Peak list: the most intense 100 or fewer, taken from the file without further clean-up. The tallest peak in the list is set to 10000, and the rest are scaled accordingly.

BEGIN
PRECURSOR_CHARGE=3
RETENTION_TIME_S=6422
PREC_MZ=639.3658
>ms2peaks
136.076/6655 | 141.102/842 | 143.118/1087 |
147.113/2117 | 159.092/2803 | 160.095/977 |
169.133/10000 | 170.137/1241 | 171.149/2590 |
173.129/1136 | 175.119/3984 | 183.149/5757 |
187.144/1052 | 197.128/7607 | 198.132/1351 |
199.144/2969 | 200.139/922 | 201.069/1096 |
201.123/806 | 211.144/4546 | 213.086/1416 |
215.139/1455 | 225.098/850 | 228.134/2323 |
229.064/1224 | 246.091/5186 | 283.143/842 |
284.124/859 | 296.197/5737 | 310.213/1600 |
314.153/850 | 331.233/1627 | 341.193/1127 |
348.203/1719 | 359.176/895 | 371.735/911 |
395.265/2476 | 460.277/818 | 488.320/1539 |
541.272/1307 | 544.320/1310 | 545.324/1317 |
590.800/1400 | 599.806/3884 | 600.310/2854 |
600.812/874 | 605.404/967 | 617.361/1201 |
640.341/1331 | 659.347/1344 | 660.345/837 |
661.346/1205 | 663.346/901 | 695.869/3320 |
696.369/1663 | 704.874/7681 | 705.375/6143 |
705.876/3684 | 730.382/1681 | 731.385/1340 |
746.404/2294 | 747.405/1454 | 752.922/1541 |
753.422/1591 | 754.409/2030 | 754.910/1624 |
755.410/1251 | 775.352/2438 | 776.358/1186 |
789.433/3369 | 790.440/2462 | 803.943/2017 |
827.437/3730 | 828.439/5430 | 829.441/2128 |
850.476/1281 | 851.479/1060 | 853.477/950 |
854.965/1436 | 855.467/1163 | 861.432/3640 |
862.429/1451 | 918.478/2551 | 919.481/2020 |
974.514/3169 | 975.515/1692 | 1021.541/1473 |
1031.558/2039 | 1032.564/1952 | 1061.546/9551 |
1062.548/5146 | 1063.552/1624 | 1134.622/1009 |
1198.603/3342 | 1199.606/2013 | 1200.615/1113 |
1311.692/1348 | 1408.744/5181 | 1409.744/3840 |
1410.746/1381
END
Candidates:
  LPVVVPLHSLDEETLVR	0.99
Monoisotopic mass: 1915.0779 Da | Intensity explained: 50% | Bonds covered: 13 of 16 | Organism: Dicentrarchus labrax | Stretches of unproven order: L1-P2, T14-V16
What each peak is: 1061.546 y9+, 704.874 y12++, 705.375 y12++ isotope, 183.149 a2+, 296.197 internal PVV, 1408.744 y12+, 1062.548 y9+ isotope, 211.144 b2+, 175.119 y1+, 599.806 y10++, 1409.744 y12+ isotope, 705.876 y12++ 2nd isotope, 861.432 y7+, 1198.603 y10+, 695.869 y12-H2O++, 974.514 y8+, 600.310 y10++ isotope, 395.265 internal PVVV, 746.404 y6+, 754.409 y13++, 803.943 y14++, 1199.606 y10+ isotope, 348.203 internal PLH, 975.515 y8+ isotope, 696.369 y12-H2O++ isotope, 754.910 y13++ isotope, 1063.552 y9+ 2nd isotope, 310.213 b3+, 488.320 y4+, 747.405 y6+ isotope, 862.429 y7+ isotope, 590.800 y10-H2O++, 1410.746 y12+ 2nd isotope, 1311.692 y11+, 755.410 y13++ 2nd isotope, 617.361 y5+, 1200.615 y10+ 2nd isotope, 605.404 b6+, 853.477 y15++, 663.346 internal PLHSLD, 600.812 y10++ 2nd isotope
Probably mixed in: FKTPDFWYPADLQQR, charge 3, m/z 637.98; its peaks: 544.320 y4+, 659.347 y5+, 730.382 y6+, 827.437 y7+

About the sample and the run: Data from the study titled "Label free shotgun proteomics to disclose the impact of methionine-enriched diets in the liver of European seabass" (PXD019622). The specimen is from Dicentrarchus labrax. Recorded for this sample: material: liver; time: 85 days of feeding. Protein digestion was performed with trypsin. The instrument in this experiment was Q Exactive.